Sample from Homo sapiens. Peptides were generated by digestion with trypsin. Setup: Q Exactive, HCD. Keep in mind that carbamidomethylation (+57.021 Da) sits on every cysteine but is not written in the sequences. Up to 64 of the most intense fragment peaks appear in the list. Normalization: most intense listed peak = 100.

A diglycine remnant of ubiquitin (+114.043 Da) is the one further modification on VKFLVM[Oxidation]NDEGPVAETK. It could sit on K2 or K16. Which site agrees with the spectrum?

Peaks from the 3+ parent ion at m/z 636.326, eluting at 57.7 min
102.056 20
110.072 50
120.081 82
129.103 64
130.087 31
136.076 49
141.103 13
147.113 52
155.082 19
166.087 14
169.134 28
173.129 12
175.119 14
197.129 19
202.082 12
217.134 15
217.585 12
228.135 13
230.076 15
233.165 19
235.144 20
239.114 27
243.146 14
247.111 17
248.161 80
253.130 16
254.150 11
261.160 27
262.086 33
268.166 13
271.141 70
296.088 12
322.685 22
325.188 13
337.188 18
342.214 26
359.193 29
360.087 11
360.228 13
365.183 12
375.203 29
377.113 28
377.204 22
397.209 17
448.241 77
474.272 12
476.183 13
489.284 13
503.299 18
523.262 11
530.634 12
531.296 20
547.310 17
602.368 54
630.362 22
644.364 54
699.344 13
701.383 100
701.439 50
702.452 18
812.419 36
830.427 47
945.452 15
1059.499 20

It is on K2, making the peptide VK[GG]FLVM[Oxidation]NDEGPVAETK. The ions y2 at 248.161, y4 at 448.241 and y7 at 701.383 fit K2 and not K16.

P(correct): 99%
Annotation: 102.056: Imm-E, 120.081: Imm-F, 129.103: y1-18, 130.087: y1-17, 147.113: y1, 155.082: internal GP, 169.134: internal PV-28, 197.129: internal PV, 202.082: internal ND-28, 230.076: internal ND, 233.165: internal FL-28, 247.111: internal VM[Oxidation], 248.161: y2, 254.150: internal GPV, 261.160: internal FL, 262.086: internal M[Oxidation]N, 268.166: internal PVA, 322.685: y6^2, 325.188: b2-17, 342.214: b2, 359.193: y3-18, 360.228: internal FLV, 377.113: internal M[Oxidation]ND, 377.204: y3, 397.209: internal PVAE, 448.241: y4, 476.183: internal VM[Oxidation]ND, 489.284: b3, 503.299: internal K[GG]FL, 547.310: y5, 602.368: b4, 644.364: y6, 701.383: y7, 701.439: b5, 812.419: y8-18, 830.427: y8, 945.452: y9, 1059.499: y10